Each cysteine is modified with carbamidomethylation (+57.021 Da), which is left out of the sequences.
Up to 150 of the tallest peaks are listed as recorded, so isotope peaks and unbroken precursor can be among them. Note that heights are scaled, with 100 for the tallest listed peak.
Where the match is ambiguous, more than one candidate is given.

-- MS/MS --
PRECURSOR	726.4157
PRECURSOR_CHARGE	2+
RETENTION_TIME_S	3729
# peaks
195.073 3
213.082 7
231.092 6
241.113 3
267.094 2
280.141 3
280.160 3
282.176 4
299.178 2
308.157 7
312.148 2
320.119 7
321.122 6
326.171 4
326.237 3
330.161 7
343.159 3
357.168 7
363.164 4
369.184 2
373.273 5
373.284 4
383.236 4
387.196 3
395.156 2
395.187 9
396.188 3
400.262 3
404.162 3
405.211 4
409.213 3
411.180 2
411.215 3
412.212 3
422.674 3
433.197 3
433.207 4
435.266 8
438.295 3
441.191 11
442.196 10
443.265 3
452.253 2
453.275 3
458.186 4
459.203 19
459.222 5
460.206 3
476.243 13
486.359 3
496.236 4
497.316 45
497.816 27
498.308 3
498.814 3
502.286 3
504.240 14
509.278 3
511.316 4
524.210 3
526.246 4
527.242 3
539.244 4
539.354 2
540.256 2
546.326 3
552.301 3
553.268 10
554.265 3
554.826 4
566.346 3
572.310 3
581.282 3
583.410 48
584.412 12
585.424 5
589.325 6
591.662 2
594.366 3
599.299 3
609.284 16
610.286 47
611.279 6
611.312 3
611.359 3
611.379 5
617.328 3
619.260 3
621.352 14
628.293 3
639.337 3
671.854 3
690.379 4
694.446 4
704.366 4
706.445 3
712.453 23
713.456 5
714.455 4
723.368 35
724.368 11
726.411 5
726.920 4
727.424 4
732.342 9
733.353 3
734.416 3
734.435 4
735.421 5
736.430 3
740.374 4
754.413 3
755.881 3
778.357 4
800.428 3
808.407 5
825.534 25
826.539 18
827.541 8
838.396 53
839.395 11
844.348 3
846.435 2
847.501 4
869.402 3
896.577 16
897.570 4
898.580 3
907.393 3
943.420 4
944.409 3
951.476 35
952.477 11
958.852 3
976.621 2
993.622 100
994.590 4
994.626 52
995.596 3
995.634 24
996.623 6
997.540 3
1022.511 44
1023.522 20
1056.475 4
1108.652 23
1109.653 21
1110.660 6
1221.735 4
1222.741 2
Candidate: ETLDPALEPILLK
Match probability: 99%
Molecular formula: C67H114N14O21
Monoisotopic mass: 1450.8283 Da
Matched intensity: 46%
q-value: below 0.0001
Measured neutral mass: 1450.817 Da
Order taken from the database: E1-T2, L11-K13
Labelled peaks:
| m/z | ion |
|---|---|
| 213.082 | b2-H2O |
| 231.092 | b2 |
| 282.176 | internal PAL |
| 326.171 | b3-H2O |
| 330.161 | internal TLD |
| 373.273 | y3 |
| 441.191 | b4-H2O |
| 459.203 | b4 |
| 460.206 | b4 13C |
| 486.359 | y4 |
| 497.316 | y9^2+ |
| 497.816 | y9^2+ 13C |
| 554.826 | y10^2+ |
| 583.410 | y5 |
| 584.412 | y5 13C |
| 609.284 | b6-H2O |
| 621.352 | internal PALEPI |
| 694.446 | y6-H2O |
| 712.453 | y6 |
| 713.456 | y6 13C |
| 714.455 | y6 13C2 |
| 726.411 | precursor^2+ |
| 740.374 | b7 |
| 825.534 | y7 |
| 826.539 | y7 13C |
| 827.541 | y7 13C2 |
| 896.577 | y8 |
| 993.622 | y9 |
| 994.626 | y9 13C |
| 995.634 | y9 13C2 |
| 1108.652 | y10 |
| 1109.653 | y10 13C |
| 1110.660 | y10 13C2 |
| 1221.735 | y11 |
| 1222.741 | y11 13C |

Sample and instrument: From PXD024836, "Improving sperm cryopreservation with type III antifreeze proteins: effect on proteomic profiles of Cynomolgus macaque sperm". Experimental condition: organism: Macaca fascicularis; material: sperm. Digested with trypsin. Instrument used: timsTOF Pro.